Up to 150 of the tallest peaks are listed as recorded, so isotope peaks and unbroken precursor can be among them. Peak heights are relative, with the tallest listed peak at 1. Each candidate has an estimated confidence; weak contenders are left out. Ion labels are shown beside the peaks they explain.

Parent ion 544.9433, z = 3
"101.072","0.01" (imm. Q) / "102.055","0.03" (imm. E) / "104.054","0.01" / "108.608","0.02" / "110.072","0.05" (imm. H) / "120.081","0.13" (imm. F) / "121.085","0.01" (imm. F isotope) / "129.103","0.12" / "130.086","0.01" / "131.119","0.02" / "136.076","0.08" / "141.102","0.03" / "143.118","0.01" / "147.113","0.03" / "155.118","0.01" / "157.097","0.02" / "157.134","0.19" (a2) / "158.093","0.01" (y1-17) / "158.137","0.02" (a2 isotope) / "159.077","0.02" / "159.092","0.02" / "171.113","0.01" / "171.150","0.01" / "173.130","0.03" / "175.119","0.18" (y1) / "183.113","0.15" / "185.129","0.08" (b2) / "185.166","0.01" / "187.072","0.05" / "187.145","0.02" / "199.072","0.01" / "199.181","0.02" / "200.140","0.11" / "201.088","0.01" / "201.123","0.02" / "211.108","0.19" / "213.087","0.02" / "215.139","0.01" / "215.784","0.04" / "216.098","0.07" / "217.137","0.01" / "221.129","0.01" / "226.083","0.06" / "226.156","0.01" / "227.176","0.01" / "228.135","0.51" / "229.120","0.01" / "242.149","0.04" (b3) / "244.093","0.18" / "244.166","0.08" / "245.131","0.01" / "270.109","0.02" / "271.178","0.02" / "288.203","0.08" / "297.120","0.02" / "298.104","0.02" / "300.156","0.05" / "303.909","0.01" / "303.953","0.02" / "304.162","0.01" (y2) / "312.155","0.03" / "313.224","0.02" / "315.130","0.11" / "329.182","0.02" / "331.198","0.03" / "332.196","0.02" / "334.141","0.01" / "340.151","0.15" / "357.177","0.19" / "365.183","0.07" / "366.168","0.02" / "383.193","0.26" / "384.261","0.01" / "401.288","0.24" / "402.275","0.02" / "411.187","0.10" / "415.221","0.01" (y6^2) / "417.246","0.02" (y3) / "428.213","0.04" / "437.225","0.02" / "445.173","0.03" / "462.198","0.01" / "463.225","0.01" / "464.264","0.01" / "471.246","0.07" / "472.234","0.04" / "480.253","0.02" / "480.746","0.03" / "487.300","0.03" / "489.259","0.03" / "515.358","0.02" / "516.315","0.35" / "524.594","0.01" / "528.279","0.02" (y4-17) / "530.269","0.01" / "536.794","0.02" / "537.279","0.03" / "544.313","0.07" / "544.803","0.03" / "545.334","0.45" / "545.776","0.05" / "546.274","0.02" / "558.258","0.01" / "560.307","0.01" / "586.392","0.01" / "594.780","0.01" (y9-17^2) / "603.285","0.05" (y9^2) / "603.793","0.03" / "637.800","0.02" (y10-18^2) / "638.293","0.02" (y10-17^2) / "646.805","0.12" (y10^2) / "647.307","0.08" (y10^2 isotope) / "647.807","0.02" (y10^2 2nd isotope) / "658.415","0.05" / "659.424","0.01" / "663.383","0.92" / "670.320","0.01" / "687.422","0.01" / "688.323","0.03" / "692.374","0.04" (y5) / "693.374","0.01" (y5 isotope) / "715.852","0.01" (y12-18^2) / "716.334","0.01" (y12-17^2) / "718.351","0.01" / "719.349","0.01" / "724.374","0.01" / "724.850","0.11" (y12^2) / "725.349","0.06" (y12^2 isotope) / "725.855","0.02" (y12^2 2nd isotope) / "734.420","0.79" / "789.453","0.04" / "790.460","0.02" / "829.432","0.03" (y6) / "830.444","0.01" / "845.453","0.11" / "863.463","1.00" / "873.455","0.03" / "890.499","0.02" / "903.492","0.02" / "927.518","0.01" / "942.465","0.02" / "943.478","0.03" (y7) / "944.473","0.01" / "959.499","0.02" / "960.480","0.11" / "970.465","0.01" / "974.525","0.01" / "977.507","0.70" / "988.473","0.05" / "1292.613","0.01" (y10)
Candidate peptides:
1. ALGVSN(+0.98)FNHFQIER, 85%
Theoretical neutral mass: 1631.8056 Da
Mass error: +1.5 ppm
Intensity explained: 14%
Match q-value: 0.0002
Measured neutral mass: 1631.808 Da
Residues whose order the peaks leave open: A1-L2, N6-F7, F10-Q11

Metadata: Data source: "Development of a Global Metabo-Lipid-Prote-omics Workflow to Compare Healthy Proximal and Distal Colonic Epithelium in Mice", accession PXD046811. The specimen is from Mus musculus. Conditions of this sample: genotype: wild type; health: healthy. The peptides result from digestion with trypsin. Instrument = Q Exactive HF-X; fragmentation = HCD.